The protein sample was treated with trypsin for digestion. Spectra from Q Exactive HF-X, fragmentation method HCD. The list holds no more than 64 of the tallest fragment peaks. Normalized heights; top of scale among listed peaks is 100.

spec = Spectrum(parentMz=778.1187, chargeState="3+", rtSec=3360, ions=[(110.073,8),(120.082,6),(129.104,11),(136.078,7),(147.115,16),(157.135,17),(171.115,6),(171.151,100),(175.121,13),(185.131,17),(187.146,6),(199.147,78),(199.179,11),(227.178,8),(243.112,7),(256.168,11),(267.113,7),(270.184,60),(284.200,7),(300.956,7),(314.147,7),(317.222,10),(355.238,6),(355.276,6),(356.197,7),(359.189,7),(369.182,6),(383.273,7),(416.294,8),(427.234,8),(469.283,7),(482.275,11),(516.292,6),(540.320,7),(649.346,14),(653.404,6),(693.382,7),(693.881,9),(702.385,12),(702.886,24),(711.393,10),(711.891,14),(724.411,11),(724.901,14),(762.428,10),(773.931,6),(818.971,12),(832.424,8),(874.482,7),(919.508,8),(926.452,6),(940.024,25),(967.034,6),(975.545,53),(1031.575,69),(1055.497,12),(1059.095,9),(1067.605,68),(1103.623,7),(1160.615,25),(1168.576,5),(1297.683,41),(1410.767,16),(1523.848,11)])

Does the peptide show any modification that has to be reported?
None to report.

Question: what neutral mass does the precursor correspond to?
Evaluating 3 × (m/z − 1.00728) gives 2331.334 Da.

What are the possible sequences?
{"VVALANQILIHEPSANQFIVR": "99%"}

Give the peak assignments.
immonium H 110.073; immonium F 120.082; internal-AL-CO 157.135; internal-VA 171.115; a2 171.151; y1 175.121; internal-AL 185.131; b2 199.147; internal-IL 227.178; internal-NQ 243.112; internal-ALA 256.168; internal-HE 267.113; b3 270.184; internal-VAL 284.200; internal-ANQ 314.147; internal-QIL 355.238; a4 355.276; internal-NQI 356.197; b4 383.273; internal-LANQ 427.234; internal-NQIL 469.283; y9++ 516.292; y11++ 649.346; y13++ 762.428; y14++ 818.971; y15-NH3++ 874.482; y16++ 940.024; y17-NH3++ 967.034; y17++ 975.545; y9 1031.575; y19-NH3++ 1059.095; y19++ 1067.605; y10 1160.615; y11 1297.683; y12 1410.767; y13 1523.848

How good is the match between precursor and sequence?
The calculated value is m/z 778.1094, and the resulting error is +12.0 ppm.

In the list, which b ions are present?
b2, b3 and b4.